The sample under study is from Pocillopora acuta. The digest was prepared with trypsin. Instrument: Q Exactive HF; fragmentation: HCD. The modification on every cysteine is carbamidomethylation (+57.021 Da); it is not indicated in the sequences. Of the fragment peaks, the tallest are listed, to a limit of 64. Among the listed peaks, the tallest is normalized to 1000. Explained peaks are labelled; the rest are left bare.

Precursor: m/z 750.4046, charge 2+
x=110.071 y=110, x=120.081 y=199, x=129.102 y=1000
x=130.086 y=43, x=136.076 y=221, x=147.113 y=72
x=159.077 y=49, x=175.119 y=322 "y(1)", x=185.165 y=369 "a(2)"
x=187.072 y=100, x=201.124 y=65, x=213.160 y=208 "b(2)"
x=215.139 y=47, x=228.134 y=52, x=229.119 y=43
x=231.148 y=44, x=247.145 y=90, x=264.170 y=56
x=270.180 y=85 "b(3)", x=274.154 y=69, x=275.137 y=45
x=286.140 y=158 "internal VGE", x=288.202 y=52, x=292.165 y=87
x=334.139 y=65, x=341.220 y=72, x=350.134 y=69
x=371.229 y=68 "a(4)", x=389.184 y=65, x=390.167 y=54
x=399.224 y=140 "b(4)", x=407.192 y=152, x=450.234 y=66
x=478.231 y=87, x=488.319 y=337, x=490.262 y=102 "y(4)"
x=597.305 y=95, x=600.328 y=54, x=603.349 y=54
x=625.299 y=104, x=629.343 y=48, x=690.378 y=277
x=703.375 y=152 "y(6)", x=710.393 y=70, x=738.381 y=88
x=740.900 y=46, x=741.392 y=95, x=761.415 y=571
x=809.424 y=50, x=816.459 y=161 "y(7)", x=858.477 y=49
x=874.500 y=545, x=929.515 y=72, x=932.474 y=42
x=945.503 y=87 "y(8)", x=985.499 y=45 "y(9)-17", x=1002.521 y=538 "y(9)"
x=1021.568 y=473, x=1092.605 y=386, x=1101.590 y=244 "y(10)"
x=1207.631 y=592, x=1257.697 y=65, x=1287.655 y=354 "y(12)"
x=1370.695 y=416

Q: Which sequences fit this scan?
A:
  LVGEVGEINVSIDR	99%
Further peaks fit a co-eluting peptide: KYDAFLASDSLIR, charge 2, m/z 749.90; its peaks: y(2) at 288.202, b(2) at 292.165, b(3) at 407.192, b(4) at 478.231, y(4) at 488.319, y(5) at 603.349, b(5) at 625.299, y(6) at 690.378, b(6) at 738.381, y(7) at 761.415, b(7) at 809.424, y(8) at 874.500, y(9) at 1021.568, y(10) at 1092.605, y(11) at 1207.631, y(12) at 1370.695